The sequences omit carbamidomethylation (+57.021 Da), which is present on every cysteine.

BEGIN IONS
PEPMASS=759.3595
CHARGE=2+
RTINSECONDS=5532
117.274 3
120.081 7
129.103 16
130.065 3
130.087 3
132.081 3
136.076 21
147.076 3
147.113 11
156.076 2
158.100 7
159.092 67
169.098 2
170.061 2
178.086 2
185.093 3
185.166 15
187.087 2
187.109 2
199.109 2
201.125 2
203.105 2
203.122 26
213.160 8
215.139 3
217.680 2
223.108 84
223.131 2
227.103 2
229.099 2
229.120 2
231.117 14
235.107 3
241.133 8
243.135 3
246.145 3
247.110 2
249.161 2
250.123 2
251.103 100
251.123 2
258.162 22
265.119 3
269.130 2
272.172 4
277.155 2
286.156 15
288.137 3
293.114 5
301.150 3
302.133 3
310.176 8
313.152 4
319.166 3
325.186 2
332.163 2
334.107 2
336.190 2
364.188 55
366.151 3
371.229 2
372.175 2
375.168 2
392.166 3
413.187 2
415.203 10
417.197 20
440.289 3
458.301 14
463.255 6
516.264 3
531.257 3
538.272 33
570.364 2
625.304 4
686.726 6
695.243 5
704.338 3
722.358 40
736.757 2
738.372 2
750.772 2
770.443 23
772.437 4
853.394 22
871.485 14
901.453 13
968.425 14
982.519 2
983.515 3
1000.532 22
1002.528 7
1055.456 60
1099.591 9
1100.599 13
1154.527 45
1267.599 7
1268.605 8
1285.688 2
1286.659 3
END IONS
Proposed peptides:
  SYIVSDMPSPMYK [firm]
Mods: none; Monoisotopic mass: 1516.6942 Da; Precursor mass error: +6.8 ppm; Intensity explained: 57%; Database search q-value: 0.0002; Neutral mass: 1516.704 Da; Order not fixed by the main ion series: S1-Y2, P10-M11
Ions assigned: 147.113 y1; 310.176 y2; 538.272 y4; 625.304 y5; 722.358 y6; 853.394 y7; 968.425 y8; 1055.456 y9; 1154.527 y10; 1267.599 y11; 251.103 b2; 364.188 b3; 463.255 b4; 129.103 y1-H2O; 130.087 y1-NH3; 223.108 a2; 336.190 a3; 169.098 int. VS-H2O; 185.093 int. PS; 185.166 int. IV-CO; 187.109 int. VS; 213.160 int. IV; 249.161 int. YI-CO; 277.155 int. YI; 302.133 int. VSD; 334.107 int. SDM; 392.166 int. PMY; 413.187 int. MPSP; 136.076 Y immonium; 1268.605 y11 isotope

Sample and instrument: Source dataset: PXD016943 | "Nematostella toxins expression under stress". The origin of the sample is Nematostella vectensis. Sample details: material: whole polyps (3 females pooled); strain: North Carolina population; treatment: control (20 °C, normal conditions). The protease used was trypsin. Recorded with HCD fragmentation (instrument: Q Exactive).